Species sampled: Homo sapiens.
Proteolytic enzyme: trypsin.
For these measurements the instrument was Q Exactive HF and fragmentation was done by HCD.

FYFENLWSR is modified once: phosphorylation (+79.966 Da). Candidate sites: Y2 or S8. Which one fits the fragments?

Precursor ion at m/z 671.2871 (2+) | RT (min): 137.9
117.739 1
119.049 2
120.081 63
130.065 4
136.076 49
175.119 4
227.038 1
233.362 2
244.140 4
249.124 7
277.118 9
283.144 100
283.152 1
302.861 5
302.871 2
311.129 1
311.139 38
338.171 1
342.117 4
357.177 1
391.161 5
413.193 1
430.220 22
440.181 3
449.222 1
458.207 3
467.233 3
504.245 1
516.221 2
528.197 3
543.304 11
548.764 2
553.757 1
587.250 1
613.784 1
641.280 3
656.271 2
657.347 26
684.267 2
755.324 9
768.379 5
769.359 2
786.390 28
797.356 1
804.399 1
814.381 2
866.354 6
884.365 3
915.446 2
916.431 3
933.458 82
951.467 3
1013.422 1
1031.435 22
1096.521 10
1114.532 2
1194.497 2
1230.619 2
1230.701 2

Site assignment: S8 (FYFENLWS[Phospho]R). The fragment evidence, b2 at 311.139, y5 at 755.324 and y7 at 1031.435, agrees with S8 but not with Y2.

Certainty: 99%
Assignments: imm. F (120.081), imm. Y (136.076), y1 (175.119), y2-H3PO4 (244.140), FE-CO internal (249.124), FE internal (277.118), a2 (283.144), b2 (311.139), y2 (342.117), ENL internal (357.177), FEN internal (391.161), YFE internal (440.181), b3 (458.207), y7-H3PO4 2+ (467.233), FENL internal (504.245), y7 2+ (516.221), y3 (528.197), y4-H3PO4 (543.304), y8-H3PO4 2+ (548.764), b4 (587.250), y4 (641.280), y5-H3PO4 (657.347), b5-NH3 (684.267), y5 (755.324), y6-H3PO4 (786.390), b6-NH3 (797.356), b6 (814.381), y6-H2O (866.354), y6 (884.365), y7-H3PO4 (933.458), y7-H2O (1013.422), y7 (1031.435), y8-H3PO4 (1096.521), y8 (1194.497)